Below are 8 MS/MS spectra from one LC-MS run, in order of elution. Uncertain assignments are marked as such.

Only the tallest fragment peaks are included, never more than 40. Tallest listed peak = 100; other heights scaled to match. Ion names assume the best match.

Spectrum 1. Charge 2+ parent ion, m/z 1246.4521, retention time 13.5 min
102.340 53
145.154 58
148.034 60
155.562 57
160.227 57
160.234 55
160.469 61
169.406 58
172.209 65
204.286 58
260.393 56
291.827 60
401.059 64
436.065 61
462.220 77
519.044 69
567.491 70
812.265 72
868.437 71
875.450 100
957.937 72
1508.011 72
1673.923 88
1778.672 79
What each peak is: no assignments
Top hit: no peptide assigned

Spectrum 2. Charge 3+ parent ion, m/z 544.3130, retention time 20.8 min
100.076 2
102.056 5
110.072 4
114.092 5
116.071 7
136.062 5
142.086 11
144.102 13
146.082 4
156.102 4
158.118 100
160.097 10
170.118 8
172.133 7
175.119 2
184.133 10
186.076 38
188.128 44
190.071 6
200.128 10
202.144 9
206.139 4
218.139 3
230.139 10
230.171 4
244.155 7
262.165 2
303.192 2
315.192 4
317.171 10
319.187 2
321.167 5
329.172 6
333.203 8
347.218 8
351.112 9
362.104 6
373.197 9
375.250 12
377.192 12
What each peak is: no assignments
Top hit: not identified

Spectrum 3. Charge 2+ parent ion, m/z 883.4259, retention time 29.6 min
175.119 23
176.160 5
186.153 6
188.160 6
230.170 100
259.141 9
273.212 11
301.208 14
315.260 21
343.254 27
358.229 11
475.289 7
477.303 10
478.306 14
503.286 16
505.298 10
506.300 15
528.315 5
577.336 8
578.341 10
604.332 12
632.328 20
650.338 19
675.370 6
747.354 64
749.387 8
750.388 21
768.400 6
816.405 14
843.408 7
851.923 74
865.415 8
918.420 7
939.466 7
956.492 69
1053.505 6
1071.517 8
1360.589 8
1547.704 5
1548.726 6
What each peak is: y1 (175.12) | b1 (343.25) | b2 (503.29) | b3 (632.33) | y2-17 (259.14) | y9-64 (956.49) | a1 (315.26) | a2 (475.29) | a3 (604.33) | whole tag (230.17)
Top hit: (tmt)-LC(cam)ENGNM(ox)NNVVTR (35%)

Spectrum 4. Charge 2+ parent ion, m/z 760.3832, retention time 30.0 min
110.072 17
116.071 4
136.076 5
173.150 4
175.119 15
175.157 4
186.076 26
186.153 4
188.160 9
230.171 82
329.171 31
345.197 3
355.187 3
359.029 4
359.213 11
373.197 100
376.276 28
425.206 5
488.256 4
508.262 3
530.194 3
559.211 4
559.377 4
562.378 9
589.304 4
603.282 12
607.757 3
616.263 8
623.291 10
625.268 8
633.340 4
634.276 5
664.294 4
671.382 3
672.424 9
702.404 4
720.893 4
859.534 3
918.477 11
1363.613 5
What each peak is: no assignments
Top hit: no confident match

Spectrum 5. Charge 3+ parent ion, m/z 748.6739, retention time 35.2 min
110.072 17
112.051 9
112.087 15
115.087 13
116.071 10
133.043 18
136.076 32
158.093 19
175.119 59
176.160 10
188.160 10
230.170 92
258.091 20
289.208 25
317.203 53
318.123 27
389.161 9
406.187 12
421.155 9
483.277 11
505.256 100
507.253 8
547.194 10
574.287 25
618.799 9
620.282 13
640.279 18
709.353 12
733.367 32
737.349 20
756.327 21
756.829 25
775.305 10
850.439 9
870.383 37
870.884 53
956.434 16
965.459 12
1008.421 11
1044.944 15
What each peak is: y1 (175.12) | y3 (406.19) | y4 (505.26) | y5 (620.28) | y6 (733.37) | y8 (1008.42) | y10^2+ (640.28) | b1 (317.20) | b3 (574.29) | b4 (737.35) | b5 (850.44) | b6 (965.46) | b8^2+ (618.80) | b10^2+ (756.33) | b12^2+ (870.38) | y1-17 (158.09) | y2-17 (318.12) | y3-17 (389.16) | a1 (289.21) | a4 (709.35) | int PC(cam) (258.09) | int PC(cam)Y (421.16) | int DRDC(cam) (547.19) | R-17 immonium (112.09) | C(cam) immonium (133.04) | Y immonium (136.08) | whole tag (230.17) | b10^2+ isotope (756.83) | b12^2+ isotope (870.88)
Top hit: (tmt)-SPC(cam)YIDRDC(cam)DLDVAC(cam)R (99%)
Matched intensity: 86%
Order not shown by the fragments: P2-C3, R7-D8, C9-D10, A14-C15

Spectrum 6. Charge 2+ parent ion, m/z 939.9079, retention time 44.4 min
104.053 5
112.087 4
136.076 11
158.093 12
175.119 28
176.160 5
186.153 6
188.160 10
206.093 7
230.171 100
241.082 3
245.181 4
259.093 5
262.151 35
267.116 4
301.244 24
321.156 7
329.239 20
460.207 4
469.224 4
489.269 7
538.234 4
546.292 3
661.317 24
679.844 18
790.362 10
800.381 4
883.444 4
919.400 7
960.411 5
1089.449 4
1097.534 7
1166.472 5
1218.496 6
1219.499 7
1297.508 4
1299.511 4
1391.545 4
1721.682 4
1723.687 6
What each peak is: y1 (175.12) | y3 (469.22) | y6 (800.38) | y7 (960.41) | y8 (1089.45) | y9 (1218.50) | b1 (329.24) | b2 (489.27) | b3 (546.29) | b4 (661.32) | b5 (790.36) | b6 (919.40) | b8 (1166.47) | b9 (1297.51) | y1-17 (158.09) | y2-17 (321.16) | a1 (301.24) | int EE-18 (241.08) | int EE (259.09) | M immonium (104.05) | R-17 immonium (112.09) | Y immonium (136.08) | whole tag (230.17) | y9 isotope (1219.50)
Top hit: (tmt)-VC(cam)GDEEC(cam)SMLMYR (99%)
Matched intensity: 71%
Taxon: Mus musculus
Order not shown by the fragments: M11-Y12

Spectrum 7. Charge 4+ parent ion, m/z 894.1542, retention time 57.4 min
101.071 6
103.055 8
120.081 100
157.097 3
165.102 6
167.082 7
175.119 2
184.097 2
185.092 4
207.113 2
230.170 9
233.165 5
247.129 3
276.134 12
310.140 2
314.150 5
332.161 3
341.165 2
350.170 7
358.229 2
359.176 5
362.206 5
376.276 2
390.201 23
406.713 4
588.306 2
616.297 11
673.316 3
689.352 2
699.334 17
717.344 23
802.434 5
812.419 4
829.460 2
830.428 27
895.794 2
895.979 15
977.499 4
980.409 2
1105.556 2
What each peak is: no assignments
Top hit: unknown

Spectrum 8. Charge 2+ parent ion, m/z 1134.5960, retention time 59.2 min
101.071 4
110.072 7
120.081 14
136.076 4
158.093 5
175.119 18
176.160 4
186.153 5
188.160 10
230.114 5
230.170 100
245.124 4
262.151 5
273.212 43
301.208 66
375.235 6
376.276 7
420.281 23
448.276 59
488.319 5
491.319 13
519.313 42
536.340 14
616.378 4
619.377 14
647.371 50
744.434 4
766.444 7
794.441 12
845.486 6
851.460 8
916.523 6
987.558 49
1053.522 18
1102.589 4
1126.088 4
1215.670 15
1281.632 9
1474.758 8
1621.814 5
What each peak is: no assignments
Top hit: no confident match

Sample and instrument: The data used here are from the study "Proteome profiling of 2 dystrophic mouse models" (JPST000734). Species: Mus musculus. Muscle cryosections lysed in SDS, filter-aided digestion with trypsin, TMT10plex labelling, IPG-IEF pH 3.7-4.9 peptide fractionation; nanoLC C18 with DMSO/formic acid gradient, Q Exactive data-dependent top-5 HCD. The sample: strain: C57BL/6 background; material: tibialis anterior muscle; health: mixed: healthy and Duchenne muscular dystrophy models; multiplexed genotypes: wild type, mdx, mdx52 (3 mice each); fraction: IEF fraction 24. The sample was digested using trypsin. Mass spectrometer Q Exactive, fragmentation HCD.